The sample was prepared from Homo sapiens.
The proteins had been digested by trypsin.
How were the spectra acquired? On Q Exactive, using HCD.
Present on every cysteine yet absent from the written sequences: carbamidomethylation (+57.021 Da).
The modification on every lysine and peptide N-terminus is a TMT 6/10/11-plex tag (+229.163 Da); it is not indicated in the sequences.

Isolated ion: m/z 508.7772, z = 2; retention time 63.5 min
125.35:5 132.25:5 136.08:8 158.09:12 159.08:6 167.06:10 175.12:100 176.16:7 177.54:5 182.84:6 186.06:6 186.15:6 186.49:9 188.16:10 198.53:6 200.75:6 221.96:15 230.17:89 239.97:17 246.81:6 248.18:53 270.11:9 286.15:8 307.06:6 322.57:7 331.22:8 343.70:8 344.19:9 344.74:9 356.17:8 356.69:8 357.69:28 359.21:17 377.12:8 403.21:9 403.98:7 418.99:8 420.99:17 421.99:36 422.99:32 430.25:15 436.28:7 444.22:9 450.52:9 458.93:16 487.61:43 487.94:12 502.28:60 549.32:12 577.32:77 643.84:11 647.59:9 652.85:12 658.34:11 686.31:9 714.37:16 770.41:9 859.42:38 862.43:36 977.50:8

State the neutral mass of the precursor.
It comes to 1015.540 Da, via (m/z − 1.00728) × 2.

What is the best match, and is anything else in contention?
EAFHAGR 85%

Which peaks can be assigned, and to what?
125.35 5 unassigned
132.25 5 unassigned
136.08 8 unassigned
158.09 12 y1-NH3
159.08 6 unassigned
167.06 10 unassigned
175.12 100 y1
176.16 7 unassigned
177.54 5 unassigned
182.84 6 unassigned
186.06 6 unassigned
186.15 6 unassigned
186.49 9 unassigned
188.16 10 unassigned
198.53 6 unassigned
200.75 6 unassigned
221.96 15 unassigned
230.17 89 intact tag
239.97 17 unassigned
246.81 6 unassigned
248.18 53 unassigned
270.11 9 unassigned
286.15 8 y3-NH3
307.06 6 unassigned
322.57 7 unassigned
331.22 8 a1
343.70 8 unassigned
344.19 9 unassigned
344.74 9 unassigned
356.17 8 int(AFH)
356.69 8 unassigned
357.69 28 b4^2+
359.21 17 b1
377.12 8 unassigned
403.21 9 unassigned
403.98 7 unassigned
418.99 8 unassigned
420.99 17 unassigned
421.99 36 unassigned
422.99 32 unassigned
430.25 15 b2
436.28 7 unassigned
444.22 9 unassigned
450.52 9 unassigned
458.93 16 unassigned
487.61 43 unassigned
487.94 12 unassigned
502.28 60 unassigned
549.32 12 a3
577.32 77 b3
643.84 11 unassigned
647.59 9 unassigned
652.85 12 unassigned
658.34 11 y6
686.31 9 unassigned
714.37 16 b4
770.41 9 unassigned
859.42 38 unassigned
862.43 36 unassigned
977.50 8 unassigned

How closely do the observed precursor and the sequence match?
Calculated m/z: 508.7774; error: -0.4 ppm.

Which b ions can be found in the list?
b1, b2, b3 and b4.

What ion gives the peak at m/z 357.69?
m/z 357.69 is due to b4^2+, that is, the first 4 residues (EAFH), charge 2+.